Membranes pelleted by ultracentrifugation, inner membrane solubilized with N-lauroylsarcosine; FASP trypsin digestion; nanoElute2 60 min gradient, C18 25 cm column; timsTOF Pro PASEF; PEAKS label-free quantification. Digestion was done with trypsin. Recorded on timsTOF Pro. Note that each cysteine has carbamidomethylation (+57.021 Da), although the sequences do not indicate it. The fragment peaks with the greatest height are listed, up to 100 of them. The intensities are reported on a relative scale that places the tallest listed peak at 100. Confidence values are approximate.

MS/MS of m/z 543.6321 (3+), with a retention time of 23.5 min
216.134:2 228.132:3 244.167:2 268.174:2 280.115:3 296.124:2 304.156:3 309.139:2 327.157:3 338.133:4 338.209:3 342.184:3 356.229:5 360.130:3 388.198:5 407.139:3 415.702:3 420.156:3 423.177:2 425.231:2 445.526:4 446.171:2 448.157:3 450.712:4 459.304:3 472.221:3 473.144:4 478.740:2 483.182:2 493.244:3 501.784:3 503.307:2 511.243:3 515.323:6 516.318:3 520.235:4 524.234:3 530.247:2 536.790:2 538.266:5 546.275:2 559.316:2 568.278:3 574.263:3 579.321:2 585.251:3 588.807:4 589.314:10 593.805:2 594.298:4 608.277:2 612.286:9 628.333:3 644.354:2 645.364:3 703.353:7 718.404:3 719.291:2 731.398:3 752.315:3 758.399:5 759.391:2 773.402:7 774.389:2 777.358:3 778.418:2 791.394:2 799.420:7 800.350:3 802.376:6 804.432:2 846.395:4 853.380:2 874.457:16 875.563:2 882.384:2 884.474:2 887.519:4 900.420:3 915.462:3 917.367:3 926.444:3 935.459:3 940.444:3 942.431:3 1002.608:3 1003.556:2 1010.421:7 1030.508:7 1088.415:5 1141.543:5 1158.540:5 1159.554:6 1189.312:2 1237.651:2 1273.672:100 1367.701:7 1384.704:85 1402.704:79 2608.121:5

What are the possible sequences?
LIEPSSKTEEASLPK
Confidence: 99%
Competing matches: n/a

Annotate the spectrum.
{"216.134": "internal SK", "244.167": "y2", "338.209": "b3-H2O", "501.784": "y9(2+)", "515.323": "y5", "536.790": "y10-NH3(2+)", "588.807": "y11(2+)", "628.333": "y12-H2O(2+)", "644.354": "y6", "758.399": "y14(2+)", "773.402": "y7", "874.457": "y8", "1273.672": "y12", "1367.701": "b13-H2O", "1384.704": "y13-H2O", "1402.704": "y13"}